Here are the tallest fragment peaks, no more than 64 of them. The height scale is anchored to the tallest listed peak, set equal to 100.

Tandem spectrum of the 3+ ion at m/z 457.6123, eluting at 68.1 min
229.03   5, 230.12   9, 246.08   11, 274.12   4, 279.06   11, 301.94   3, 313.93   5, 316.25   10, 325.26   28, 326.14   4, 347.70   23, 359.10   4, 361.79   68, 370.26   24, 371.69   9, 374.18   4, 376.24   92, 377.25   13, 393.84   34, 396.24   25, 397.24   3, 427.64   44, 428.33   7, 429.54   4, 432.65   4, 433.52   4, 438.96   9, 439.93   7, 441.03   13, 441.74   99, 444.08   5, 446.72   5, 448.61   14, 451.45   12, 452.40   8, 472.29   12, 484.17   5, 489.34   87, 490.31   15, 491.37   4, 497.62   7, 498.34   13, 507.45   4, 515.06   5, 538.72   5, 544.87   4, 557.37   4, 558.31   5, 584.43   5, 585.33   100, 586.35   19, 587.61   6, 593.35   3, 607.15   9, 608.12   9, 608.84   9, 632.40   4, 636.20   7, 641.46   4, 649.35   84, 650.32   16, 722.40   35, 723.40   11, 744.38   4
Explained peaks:
- 376.24: y1 +K[TMT6plex]
- 489.34: y2 +L
- 649.35: y3 +C[Carbamidomethyl]
- 325.26: y3++
- 393.84: y4++ +H
- 359.10: b1 +[TMT6plex]-E
- 472.29: b2 +I
- 585.33: b3 +L
- 722.40: b4 +H
- 361.79: b4++
- 441.74: b5++ +C[Carbamidomethyl]
- 498.34: b6++ +L
- 557.37: a3
- 377.25: y1 isotope
- 490.31: y2 isotope
- 586.35: b3 isotope
- 650.32: y3 isotope
- 723.40: b4 isotope
Best match: [TMT6plex]-EILHC[Carbamidomethyl]LK[TMT6plex], probability 90%
PTMs: a TMT 6/10/11-plex tag on the N-terminus, carbamidomethylation on C5 and a TMT 6/10/11-plex tag on K7; Theoretical neutral mass: 1369.8157 Da; Error: -0.5 ppm; Backbone bonds with an ion: 6 of 6; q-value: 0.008; Protein's organism: Homo sapiens; Neutral mass: 1369.815 Da

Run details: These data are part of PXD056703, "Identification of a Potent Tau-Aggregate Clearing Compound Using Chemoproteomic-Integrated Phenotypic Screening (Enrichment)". The sample analysed here came from Homo sapiens. Conditions of this sample: strain: SH-SY5Y; material: cell lysate; extract: streptavidin enrichment of probe-labelled proteins. The digestion used trypsin. Note that the data were acquired on Orbitrap Fusion Lumos with CID fragmentation. Low-resolution MS/MS; allow 0.5 m/z on fragment masses.